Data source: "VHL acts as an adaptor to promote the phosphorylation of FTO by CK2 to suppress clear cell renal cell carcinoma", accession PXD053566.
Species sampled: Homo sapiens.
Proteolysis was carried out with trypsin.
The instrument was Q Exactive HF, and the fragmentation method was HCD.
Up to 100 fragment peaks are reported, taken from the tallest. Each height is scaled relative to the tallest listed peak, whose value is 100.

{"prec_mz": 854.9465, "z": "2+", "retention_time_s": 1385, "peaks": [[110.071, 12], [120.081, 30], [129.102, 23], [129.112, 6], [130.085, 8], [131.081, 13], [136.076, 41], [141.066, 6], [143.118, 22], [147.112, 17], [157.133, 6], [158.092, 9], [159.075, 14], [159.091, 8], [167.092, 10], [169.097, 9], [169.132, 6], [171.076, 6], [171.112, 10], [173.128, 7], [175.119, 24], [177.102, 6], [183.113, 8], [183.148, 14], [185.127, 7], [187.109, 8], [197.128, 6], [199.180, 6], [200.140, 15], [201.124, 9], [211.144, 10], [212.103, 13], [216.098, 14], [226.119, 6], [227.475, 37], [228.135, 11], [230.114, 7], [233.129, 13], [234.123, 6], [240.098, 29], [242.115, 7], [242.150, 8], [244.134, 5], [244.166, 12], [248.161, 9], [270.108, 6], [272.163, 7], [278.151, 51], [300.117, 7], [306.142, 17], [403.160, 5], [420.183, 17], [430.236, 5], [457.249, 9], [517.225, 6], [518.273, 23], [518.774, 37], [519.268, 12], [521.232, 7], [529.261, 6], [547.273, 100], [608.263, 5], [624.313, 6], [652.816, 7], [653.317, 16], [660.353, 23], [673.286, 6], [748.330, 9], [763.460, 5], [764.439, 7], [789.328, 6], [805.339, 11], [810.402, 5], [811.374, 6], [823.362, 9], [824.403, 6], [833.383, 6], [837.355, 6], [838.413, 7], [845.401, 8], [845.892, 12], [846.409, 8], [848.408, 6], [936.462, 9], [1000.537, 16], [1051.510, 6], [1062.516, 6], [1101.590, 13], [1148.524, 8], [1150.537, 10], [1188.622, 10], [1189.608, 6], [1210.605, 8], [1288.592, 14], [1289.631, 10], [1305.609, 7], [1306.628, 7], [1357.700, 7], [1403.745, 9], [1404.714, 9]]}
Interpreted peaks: F immonium = 120.081, y1-H2O = 129.102, y1-NH3 = 130.085, a1 = 131.081, y1 = 147.112, b1 = 159.075, int TGG = 216.098, int GGL = 228.135, y2 = 248.161, a2 = 278.151, int PSD = 300.117, b2 = 306.142, b3-NH3 = 403.160, b3 = 420.183, b4 = 521.232, y5-H2O = 529.261, y5 = 547.273, b5 = 608.263, y6 = 660.353, b7-H2O = 748.330, b8-H2O = 805.339, b8 = 823.362, precursor-NH3²⁺ = 846.409, y11 = 1101.590, y12 = 1188.622, y14 = 1403.745
First choice: [Carbamidomethyl]-TFNTSTGGLLLPSDTK
ID confidence: 0.90
Not ruled out: -
Mods: carbamidomethylation on the N-terminus
Chemical formula: C74H121N19O27
Monoisotopic mass: 1707.8679 Da
Error: +6.2 ppm
Explained intensity: 37%
Observed mass: 1707.878 Da
Residues whose order the peaks leave open: T6-G8, P12-D14